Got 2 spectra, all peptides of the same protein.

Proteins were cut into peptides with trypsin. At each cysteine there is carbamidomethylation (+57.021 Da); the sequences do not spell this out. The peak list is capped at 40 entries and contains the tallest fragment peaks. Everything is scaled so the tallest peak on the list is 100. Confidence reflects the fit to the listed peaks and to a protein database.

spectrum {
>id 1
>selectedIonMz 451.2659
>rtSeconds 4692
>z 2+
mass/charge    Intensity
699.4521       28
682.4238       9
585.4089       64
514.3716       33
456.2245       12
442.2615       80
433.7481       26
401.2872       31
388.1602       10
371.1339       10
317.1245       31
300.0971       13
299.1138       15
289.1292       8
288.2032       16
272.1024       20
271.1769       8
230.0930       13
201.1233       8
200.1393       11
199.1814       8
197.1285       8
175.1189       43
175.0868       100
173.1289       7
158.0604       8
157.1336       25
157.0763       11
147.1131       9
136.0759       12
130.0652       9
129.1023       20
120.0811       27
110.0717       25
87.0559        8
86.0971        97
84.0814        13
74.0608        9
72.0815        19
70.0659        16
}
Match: W(ox)NALLLR (0.90)
Interpreted peaks:
ion	m/z
imm. L/I	86.0971
imm. N	87.0559
a1	175.0868
y1	175.1189
y2-NH3	271.1769
y2	288.2032
a2	289.1292
b2-H2O	299.1138
b2-NH3	300.0971
b2	317.1245
b3-NH3	371.1339
b3	388.1602
y3	401.2872
p-H2O 2+	442.2615
y4	514.3716
y5	585.4089
y6-NH3	682.4238
y6	699.4521

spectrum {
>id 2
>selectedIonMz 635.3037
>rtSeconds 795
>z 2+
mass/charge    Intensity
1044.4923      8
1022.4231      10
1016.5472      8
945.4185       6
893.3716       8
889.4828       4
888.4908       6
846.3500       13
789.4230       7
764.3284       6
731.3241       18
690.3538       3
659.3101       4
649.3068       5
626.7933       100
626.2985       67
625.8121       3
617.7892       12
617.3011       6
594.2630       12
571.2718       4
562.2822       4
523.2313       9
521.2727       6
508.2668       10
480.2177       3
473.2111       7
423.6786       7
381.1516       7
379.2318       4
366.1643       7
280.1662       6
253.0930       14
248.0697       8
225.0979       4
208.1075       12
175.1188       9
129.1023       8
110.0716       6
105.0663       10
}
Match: QPVVDHATCSR (0.99)
Interpreted peaks:
ion	m/z
imm. H	110.0716
y1	175.1188
b2-H2O	208.1075
internal DH-CO	225.0979
internal CS	248.0697
internal DH	253.0930
y6 2+	366.1643
y7 2+	423.6786
y8 2+	473.2111
b5-H2O	521.2727
y4	523.2313
y10 2+	571.2718
y5	594.2630
p-H2O 2+	626.2985
p-NH3 2+	626.7933
b6-NH3	659.3101
y6	731.3241
y7	846.3500
y8	945.4185
y9	1044.4923

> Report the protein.
Chymotrypsin-C (CTRC, Q99895, Homo sapiens).

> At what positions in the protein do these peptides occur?
WNALLLR (113-119), QPVVDHATCSR (178-188).

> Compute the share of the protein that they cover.
18 of 268 residues (7%).